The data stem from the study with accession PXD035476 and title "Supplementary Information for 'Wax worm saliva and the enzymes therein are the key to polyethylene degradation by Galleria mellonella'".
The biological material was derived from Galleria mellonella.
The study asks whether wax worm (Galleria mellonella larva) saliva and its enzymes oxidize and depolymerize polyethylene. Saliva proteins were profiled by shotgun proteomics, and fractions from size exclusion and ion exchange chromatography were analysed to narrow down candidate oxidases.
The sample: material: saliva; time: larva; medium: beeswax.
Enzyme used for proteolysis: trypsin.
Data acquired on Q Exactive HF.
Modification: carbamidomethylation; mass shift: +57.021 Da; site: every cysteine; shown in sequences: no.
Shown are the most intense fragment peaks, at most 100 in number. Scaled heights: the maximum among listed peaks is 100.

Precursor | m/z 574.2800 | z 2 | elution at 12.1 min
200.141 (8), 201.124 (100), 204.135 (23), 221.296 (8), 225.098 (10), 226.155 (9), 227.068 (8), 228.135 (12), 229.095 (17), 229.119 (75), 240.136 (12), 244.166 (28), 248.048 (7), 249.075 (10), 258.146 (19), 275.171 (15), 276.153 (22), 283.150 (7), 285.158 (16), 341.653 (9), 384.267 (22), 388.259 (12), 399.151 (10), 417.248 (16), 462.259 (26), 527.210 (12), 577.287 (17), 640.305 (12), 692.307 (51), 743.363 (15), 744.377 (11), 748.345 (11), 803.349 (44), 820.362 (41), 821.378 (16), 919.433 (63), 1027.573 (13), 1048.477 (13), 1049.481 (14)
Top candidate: VEVQDDSVEK [firm]
Formula: C47H78N12O21 | Monoisotopic mass: 1146.5404 Da | Mass error: +4.4 ppm | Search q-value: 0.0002 | Species: Galleria mellonella | Order not shown by the fragments: S7-V8, E9-K10
Peak assignments: {"200.141": "int. VQ-28", "201.124": "a2", "228.135": "int. VQ", "229.119": "b2", "258.146": "y2-18", "276.153": "y2", "462.259": "y4", "577.287": "y5", "692.307": "y6", "803.349": "y7-17", "820.362": "y7", "919.433": "y8", "1048.477": "y9", "1049.481": "y9 isotope"}